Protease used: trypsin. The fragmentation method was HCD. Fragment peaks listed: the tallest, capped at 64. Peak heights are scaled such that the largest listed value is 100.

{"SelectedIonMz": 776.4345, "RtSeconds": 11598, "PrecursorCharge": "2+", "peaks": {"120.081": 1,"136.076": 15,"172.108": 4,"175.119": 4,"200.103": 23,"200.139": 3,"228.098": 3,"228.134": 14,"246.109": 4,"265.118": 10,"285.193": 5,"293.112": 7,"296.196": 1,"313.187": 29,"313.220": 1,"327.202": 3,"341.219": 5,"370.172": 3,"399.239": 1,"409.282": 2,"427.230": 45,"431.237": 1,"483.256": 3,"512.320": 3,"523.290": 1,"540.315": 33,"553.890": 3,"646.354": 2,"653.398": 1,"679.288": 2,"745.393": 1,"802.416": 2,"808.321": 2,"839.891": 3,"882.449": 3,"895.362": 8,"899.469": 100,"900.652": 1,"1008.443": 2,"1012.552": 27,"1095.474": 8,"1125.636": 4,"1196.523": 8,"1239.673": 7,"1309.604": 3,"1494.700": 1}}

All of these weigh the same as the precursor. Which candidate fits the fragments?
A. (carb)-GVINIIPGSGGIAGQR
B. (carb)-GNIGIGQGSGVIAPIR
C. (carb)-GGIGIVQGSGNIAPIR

Candidate A: (carb)-GVINIIPGSGGIAGQR.

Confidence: confident
What each peak is:
175.119  y1
431.237  y4
745.393  y8
802.416  y9
899.469  y10
1012.552  y11
1125.636  y12
1239.673  y13
200.103  b2
313.187  b3
427.230  b4
540.315  b5
653.398  b6
882.449  y10-NH3
523.290  b5-NH3
172.108  a2
285.193  a3
512.320  a5
200.139  internal IN-CO
228.134  internal IN
327.202  internal VIN
341.219  internal INI